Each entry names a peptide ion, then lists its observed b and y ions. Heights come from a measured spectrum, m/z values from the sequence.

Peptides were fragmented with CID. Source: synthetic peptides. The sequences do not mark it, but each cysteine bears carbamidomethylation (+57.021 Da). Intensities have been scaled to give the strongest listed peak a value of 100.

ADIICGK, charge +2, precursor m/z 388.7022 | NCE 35
ion 590.333: 100 y5+
ion 477.249: 97 y4+
ion 364.165: 43 y3+
ion 187.071: 37 b2+
ion 295.670: 33 y5++
ion 300.155: 31 b3+
ion 413.239: 8 b4+
ion 705.360: 7 y6+
ion 204.134: 4 y2+
ion 573.270: 3 b5+
ion 353.184: 2 y6++
ion 147.113: 1 y1+

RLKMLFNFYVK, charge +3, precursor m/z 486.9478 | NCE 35
ion 670.356: 100 y5+
ion 465.758: 94 y7++
ion 817.424: 82 y6+
ion 398.287: 70 b3+
ion 452.265: 67 b7++
ion 556.313: 67 y4+
ion 409.245: 61 y3+
ion 642.412: 58 b5+
ion 607.331: 52 b9++
ion 147.113: 42 y1+
ion 199.647: 42 b3++
ion 395.244: 42 b6++
ion 529.328: 39 b4+
ion 656.865: 33 b10++
ion 321.710: 30 b5++
ion 789.480: 24 b6+
ion 270.192: 21 b2+
ion 525.799: 21 b8++
ion 595.326: 21 y9++
ion 246.181: 18 y2+
ion 651.868: 15 y10++
ion 930.508: 15 y7+
ion 265.168: 12 b4++
ion 531.278: 12 y8++
ion 205.126: 6 y3++
ion 278.660: 6 y4++
ion 335.682: 6 y5++
ion 903.523: 6 b7+
ion 1061.549: 3 y8+

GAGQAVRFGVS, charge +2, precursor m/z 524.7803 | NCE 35
ion 472.259: 100 b10++
ion 565.309: 16 y5+
ion 640.353: 13 b7+
ion 409.208: 12 y4+
ion 664.378: 12 y6+
ion 460.751: 11 y9++
ion 735.415: 11 y7+
ion 844.442: 10 b9+
ion 422.725: 9 b9++
ion 484.251: 9 b6+
ion 496.270: 6 y10++
ion 385.183: 5 b5+
ion 368.211: 4 y7++
ion 787.421: 4 b8+
ion 314.146: 3 b4+
ion 432.240: 3 y8++
ion 186.087: 2 b3+
ion 205.118: 2 y2+
ion 943.511: 2 b10+
ion 394.214: 1 b8++
ion 920.495: 1 y9+

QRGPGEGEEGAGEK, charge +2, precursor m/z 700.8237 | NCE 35
ion 627.771: 100 b13++
ion 776.342: 100 y8+
ion 461.235: 67 y5+
ion 625.305: 67 b6+
ion 811.369: 67 b8+
ion 940.412: 67 b9+
ion 1116.480: 67 y12+
ion 1254.535: 67 b13+
ion 333.177: 33 y3+
ion 590.278: 33 y6+
ion 636.794: 33 y13++
ion 682.327: 33 b7+
ion 1068.470: 33 b11+

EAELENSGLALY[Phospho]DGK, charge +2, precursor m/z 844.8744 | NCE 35
ion 562.191: 100 y4+
ion 746.312: 97 y6+
ion 675.275: 82 y5+
ion 1117.493: 81 y10+
ion 1003.450: 67 y9+
ion 830.353: 61 b8+
ion 916.418: 48 y8+
ion 780.353: 41 y14++
ion 1127.558: 36 b11+
ion 680.313: 35 y12++
ion 859.396: 33 y7+
ion 744.835: 29 y13++
ion 686.299: 28 b6+
ion 773.331: 28 b7+
ion 1014.474: 28 b10+
ion 1246.535: 27 y11+
ion 943.437: 26 b9+
ion 1359.619: 23 y12+
ion 572.256: 20 b5+
ion 1370.588: 20 b12+
ion 319.161: 19 y3+
ion 330.130: 15 b3+
ion 443.214: 14 b4+
ion 1542.636: 9 b14+
ion 502.228: 8 y9++
ion 430.202: 7 y7++
ion 559.250: 7 y10++
ion 623.771: 6 y11++
ion 1485.615: 6 b13+
ion 458.712: 5 y8++
ion 1488.662: 2 y13+
ion 1559.699: 2 y14+

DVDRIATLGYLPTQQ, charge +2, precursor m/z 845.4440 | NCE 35
ion 1217.652: 100 b11+
ion 884.484: 80 b8+
ion 473.235: 73 y4+
ion 806.404: 59 y7+
ion 1104.568: 41 b10+
ion 586.320: 34 y5+
ion 670.352: 15 b6+
ion 1020.536: 13 y9+
ion 771.400: 10 b7+
ion 919.488: 9 y8+
ion 941.505: 7 b9+
ion 772.409: 6 b14++
ion 749.383: 5 y6+
ion 599.315: 4 b5+
ion 1091.573: 4 y10+
ion 1543.812: 3 b14+
ion 275.135: 2 y2+
ion 486.231: 2 b4+
ion 738.396: 2 y13++
ion 1415.753: 2 b13+
ion 680.883: 1 y12++
ion 787.930: 1 y14++
ion 1204.657: 1 y11+

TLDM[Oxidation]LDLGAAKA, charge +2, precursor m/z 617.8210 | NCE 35
ion 1020.503: 100 y10+
ion 1017.492: 56 b10+
ion 573.297: 40 b11++
ion 645.357: 33 y7+
ion 530.330: 32 y6+
ion 510.755: 30 y10++
ion 417.246: 29 y5+
ion 758.441: 28 y8+
ion 946.455: 22 b9+
ion 289.187: 21 y3+
ion 705.312: 18 b6+
ion 215.139: 17 b2+
ion 590.285: 17 b5+
ion 818.396: 16 b7+
ion 330.166: 14 b3+
ion 905.476: 14 y9+
ion 218.150: 13 y2+
ion 360.224: 13 y4+
ion 477.201: 9 b4+
ion 875.418: 6 b8+
ion 567.297: 5 y11++
ion 453.242: 1 y9++

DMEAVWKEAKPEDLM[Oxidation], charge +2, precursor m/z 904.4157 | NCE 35
ion 620.260: 100 y5+
ion 1188.572: 80 b10+
ion 1060.477: 61 b9+
ion 1262.609: 61 y10+
ion 846.902: 47 y14++
ion 1076.529: 47 y9+
ion 748.355: 35 y6+
ion 732.302: 33 b6+
ion 765.351: 33 b13++
ion 948.434: 33 y8+
ion 819.392: 31 y7+
ion 989.440: 31 b8+
ion 447.154: 29 b4+
ion 546.223: 27 b5+
ion 716.861: 20 y12++
ion 1529.694: 18 b13+
ion 821.893: 12 b14++
ion 376.117: 10 b3+
ion 643.316: 10 b11++
ion 631.808: 8 y10++
ion 781.382: 8 y13++
ion 1361.677: 8 y11+
ion 1414.667: 8 b12+
ion 279.137: 6 y2+
ion 681.342: 6 y11++
ion 394.164: 4 y3+
ion 538.768: 4 y9++
ion 707.837: 4 b12++
ion 860.397: 4 b7+
ion 1432.714: 4 y12+
ion 430.702: 2 b7++
ion 1642.778: 2 b14+

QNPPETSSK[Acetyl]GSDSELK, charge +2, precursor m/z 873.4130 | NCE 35
ion 752.362: 100 y14++
ion 841.369: 22 b8+
ion 735.352: 8 y7+
ion 743.818: 6 b14++
ion 1503.717: 6 y14+
ion 1079.521: 5 y10+
ion 1180.569: 5 y11+
ion 809.384: 4 y15++
ion 992.490: 4 y9+
ion 679.297: 3 b13++
ion 476.271: 2 y4+
ion 905.457: 2 y8+
ion 1068.496: 2 b10+
ion 1406.665: 2 y13+
ion 591.298: 1 y5+
ion 667.305: 1 b6+
ion 678.330: 1 y6+
ion 800.360: 1 b15++
ion 1270.555: 1 b12+

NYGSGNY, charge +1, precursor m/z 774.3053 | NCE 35
ion 593.231: 100 b6+
ion 660.262: 45 y6+
ion 497.199: 36 y5+
ion 479.188: 21 b5+
ion 422.167: 16 b4+
ion 440.178: 13 y4+
ion 278.114: 3 b2+
ion 296.124: 3 y2+
ion 335.135: 2 b3+
ion 353.146: 2 y3+

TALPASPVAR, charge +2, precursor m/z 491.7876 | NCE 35
ion 697.399: 100 y7+
ion 349.203: 77 y7++
ion 405.745: 41 y8++
ion 286.176: 32 b3+
ion 173.092: 14 b2+
ion 442.277: 6 y4+
ion 529.309: 5 y5+
ion 454.266: 3 b5+
ion 541.298: 3 b6+
ion 810.483: 3 y8+
ion 175.119: 2 y1+
ion 345.224: 2 y3+
ion 383.229: 2 b4+
ion 600.346: 2 y6+

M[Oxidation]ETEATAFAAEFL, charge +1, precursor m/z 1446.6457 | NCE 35
ion 1315.551: 100 b12+
ion 1168.483: 84 b11+
ion 1039.440: 36 b10+
ion 968.403: 23 b9+
ion 897.366: 18 b8+
ion 750.297: 9 b7+
ion 869.440: 5 y8+
ion 697.356: 4 y6+
ion 940.477: 4 y9+
ion 578.213: 3 b5+
ion 679.260: 3 b6+
ion 768.393: 3 y7+
ion 1069.520: 2 y10+
ion 1170.568: 2 y11+
ion 1299.610: 1 y12+

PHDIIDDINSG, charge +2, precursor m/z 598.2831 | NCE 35
ion 919.452: 100 b8+
ion 560.767: 89 b10++
ion 576.314: 65 b5+
ion 517.251: 55 b9++
ion 1033.495: 49 b9+
ion 806.368: 47 b7+
ion 691.341: 45 b6+
ion 505.225: 23 y5+
ion 463.230: 21 b4+
ion 277.114: 20 y3+
ion 460.230: 20 b8++
ion 620.252: 14 y6+
ion 733.336: 13 y7+
ion 235.119: 8 b2+
ion 350.146: 7 b3+
ion 403.688: 7 b7++
ion 390.198: 5 y4+
ion 549.757: 3 y10++
ion 346.174: 2 b6++
ion 961.447: 2 y9+
ion 846.420: 1 y8+